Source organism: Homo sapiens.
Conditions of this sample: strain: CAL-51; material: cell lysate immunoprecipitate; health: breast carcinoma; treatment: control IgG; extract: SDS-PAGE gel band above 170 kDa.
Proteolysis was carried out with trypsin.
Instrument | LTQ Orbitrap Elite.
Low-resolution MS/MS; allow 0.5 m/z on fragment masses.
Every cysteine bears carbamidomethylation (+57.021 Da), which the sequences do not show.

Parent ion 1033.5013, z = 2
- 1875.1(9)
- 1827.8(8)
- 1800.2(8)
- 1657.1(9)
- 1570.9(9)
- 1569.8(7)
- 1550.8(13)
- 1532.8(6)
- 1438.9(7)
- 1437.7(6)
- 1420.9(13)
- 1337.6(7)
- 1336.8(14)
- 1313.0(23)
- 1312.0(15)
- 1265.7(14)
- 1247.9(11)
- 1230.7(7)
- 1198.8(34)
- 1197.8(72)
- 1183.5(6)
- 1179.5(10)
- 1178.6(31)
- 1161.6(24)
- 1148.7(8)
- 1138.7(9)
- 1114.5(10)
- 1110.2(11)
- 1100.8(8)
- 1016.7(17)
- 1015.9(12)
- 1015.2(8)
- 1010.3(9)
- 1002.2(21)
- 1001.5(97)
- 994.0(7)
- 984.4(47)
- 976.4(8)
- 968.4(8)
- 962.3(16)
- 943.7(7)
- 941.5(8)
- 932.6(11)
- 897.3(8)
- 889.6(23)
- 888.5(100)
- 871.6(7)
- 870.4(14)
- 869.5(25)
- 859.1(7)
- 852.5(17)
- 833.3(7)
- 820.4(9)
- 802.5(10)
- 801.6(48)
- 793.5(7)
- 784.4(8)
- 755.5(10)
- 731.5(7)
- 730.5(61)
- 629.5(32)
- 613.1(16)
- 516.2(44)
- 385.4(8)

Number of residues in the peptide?
19 residues.

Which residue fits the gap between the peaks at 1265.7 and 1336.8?
Peak-to-peak difference 71.1; matches alanine (A), residue mass 71.0.

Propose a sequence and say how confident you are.
M(ox)FDSSGNNPVLSATINNLR (99%)

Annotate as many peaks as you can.
* 516.2 = y4
* 629.5 = y5
* 730.5 = y6
* 801.6 = y7
* 888.5 = y8
* 1100.8 = y10
* 1197.8 = y11
* 1312.0 = y12
* 1569.8 = y15
* 1657.1 = y16
* 755.5 = b7
* 869.5 = b8
* 1178.6 = b11
* 1265.7 = b12
* 1336.8 = b13
* 1437.7 = b14
* 1550.8 = b15
* 385.4 = y3-NH3
* 784.4 = y7-NH3
* 852.5 = b8-NH3
* 1161.6 = b11-NH3
* 1532.8 = b15-H2O
* 731.5 = y6 isotope
* 802.5 = y7 isotope
* 870.4 = b8 isotope
* 889.6 = y8 isotope
* 1179.5 = b11 isotope
* 1198.8 = y11 isotope
* 1438.9 = b14 isotope